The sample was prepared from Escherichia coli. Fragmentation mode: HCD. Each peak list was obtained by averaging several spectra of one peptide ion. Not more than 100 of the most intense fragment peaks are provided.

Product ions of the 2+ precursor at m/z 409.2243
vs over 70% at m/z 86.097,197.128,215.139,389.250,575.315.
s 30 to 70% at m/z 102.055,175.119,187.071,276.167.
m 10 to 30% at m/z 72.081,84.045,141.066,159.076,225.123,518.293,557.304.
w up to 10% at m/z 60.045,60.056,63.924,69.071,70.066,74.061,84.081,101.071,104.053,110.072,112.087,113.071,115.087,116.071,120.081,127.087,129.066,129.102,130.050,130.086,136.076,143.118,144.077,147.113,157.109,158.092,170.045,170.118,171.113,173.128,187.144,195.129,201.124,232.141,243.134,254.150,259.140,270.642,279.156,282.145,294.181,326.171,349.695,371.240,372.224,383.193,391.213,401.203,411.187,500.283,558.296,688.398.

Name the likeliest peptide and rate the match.
ELGEITR
Chance of being right: 0.99

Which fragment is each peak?
175.119: y1 +R | 276.167: y2 +T | 389.250: y3 +I | 518.293: y4 +E | 575.315: y5 +G | 688.398: y6 +L | 243.134: b2 +EL | 157.109: y1-H2O | 158.092: y1-NH3 | 259.140: y2-NH3 | 371.240: y3-H2O | 372.224: y3-NH3 | 500.283: y4-H2O | 557.304: y5-H2O | 279.156: y5-H2O 2+ | 225.123: b2-H2O | 282.145: b3-H2O | 411.187: b4-H2O | 102.055: a1 | 215.139: a2 | 143.118: internal LG-CO | 159.076: internal GE-CO | 171.113: internal LG | 187.071: internal GE | 401.203: internal GEIT | 74.061: immonium T | 84.045: immonium E-H2O | 86.097: immonium L/I | 112.087: immonium R-NH3

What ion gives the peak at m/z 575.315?
The peak at m/z 575.315 is the ion y5, which here means the last 5 residues (GEITR), charge 1+.

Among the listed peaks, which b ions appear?
b2.

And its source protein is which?
Bifunctional chorismate mutase/prephenate dehydratase (pheA, P0A9J8), residues 361 to 367.